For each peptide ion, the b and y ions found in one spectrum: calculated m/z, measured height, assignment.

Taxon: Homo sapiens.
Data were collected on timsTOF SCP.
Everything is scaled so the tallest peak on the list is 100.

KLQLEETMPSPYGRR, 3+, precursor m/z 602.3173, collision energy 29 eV
```
- 324.682; 65 y5^2
- 370.245; 36 b3
- 416.725; 62 y7^2
- 421.735; 37 b7^2
- 487.255; 46 b8^2
- 532.769; 14 y9^2
- 551.305; 22 y4
- 648.358; 21 y5
- 661.812; 48 y11^2
- 718.354; 44 y12^2
- 735.390; 19 y6
- 741.414; 62 b6
- 782.383; 100 y13^2
- 832.442; 18 y7
- 838.925; 65 y14^2
- 842.462; 24 b7
- 973.502; 25 b8
```

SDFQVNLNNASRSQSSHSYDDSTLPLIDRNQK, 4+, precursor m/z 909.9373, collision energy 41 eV
```
- 350.135; 90 b3
- 389.214; 62 y3
- 577.262; 60 b5
- 599.351; 100 y10^2
- 691.305; 68 b6
- 700.381; 88 y12^2
- 804.389; 83 b7
- 1271.047; 75 b23^2
```

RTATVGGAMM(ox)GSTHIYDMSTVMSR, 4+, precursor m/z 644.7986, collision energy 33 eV
```
- 322.180; 86 b7^2
- 329.193; 50 b3
- 393.191; 37 y3
- 430.241; 57 b4
- 492.260; 53 y4
- 496.736; 80 b10^2
- 529.309; 53 b5
- 586.331; 28 b6
- 593.308; 52 y5
- 643.352; 55 b7
- 670.310; 100 y11^2
- 680.340; 89 y6
- 687.816; 51 b14^2
- 714.389; 93 b8
- 744.358; 46 b15^2
- 792.861; 56 y14^2
- 811.380; 29 y7
- 845.430; 48 b9
- 866.379; 79 y15^2
- 883.403; 28 b17^2
- 926.407; 34 y8
- 931.899; 79 y16^2
- 948.924; 81 b18^2
- 1024.439; 59 y19^2
- 1089.470; 35 y9
```

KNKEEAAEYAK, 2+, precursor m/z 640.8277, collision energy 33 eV
```
- 371.240; 96 b3
- 381.213; 100 y3
- 500.283; 48 b4
- 510.256; 51 y4
- 581.293; 87 y5
- 629.325; 46 b5
- 652.330; 37 y6
- 700.362; 31 b6
- 781.373; 38 y7
- 900.442; 29 b8
- 910.415; 30 y8
- 1038.510; 35 y9
- 1063.505; 56 b9
- 1134.543; 18 b10
- 1152.553; 51 y10
```

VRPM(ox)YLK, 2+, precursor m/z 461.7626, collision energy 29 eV
```
- 256.177; 61 b2
- 260.197; 6 y2
- 353.230; 42 b3
- 423.260; 18 y3
- 500.265; 60 b4
- 663.328; 32 b5
- 667.348; 100 y5
- 776.412; 25 b6
```

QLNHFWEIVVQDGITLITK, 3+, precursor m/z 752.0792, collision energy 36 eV
```
- 248.160; 22 y2
- 320.664; 59 b5^2
- 413.703; 9 b6^2
- 474.329; 33 y4
- 478.225; 46 b7^2
- 493.252; 37 b4
- 534.767; 42 b8^2
- 544.322; 40 y10^2
- 575.376; 53 y5
- 584.301; 47 b9^2
- 640.320; 39 b5
- 745.482; 47 y7
- 807.959; 100 y14^2
- 826.399; 11 b6
- 860.509; 44 y8
- 947.497; 38 b16^2
- 955.442; 42 b7
- 988.567; 43 y9
- 1068.526; 27 b8
- 1087.636; 19 y10
- 1167.595; 25 b9
- 1186.704; 21 y11
```

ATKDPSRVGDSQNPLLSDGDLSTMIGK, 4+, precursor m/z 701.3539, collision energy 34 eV
```
- 416.214; 100 b4
- 428.238; 87 b8^2
- 636.339; 50 y6
- 678.829; 8 b13^2
- 749.423; 57 y7
- 783.897; 84 b15^2
- 1036.498; 42 y10
- 1123.530; 10 y11
```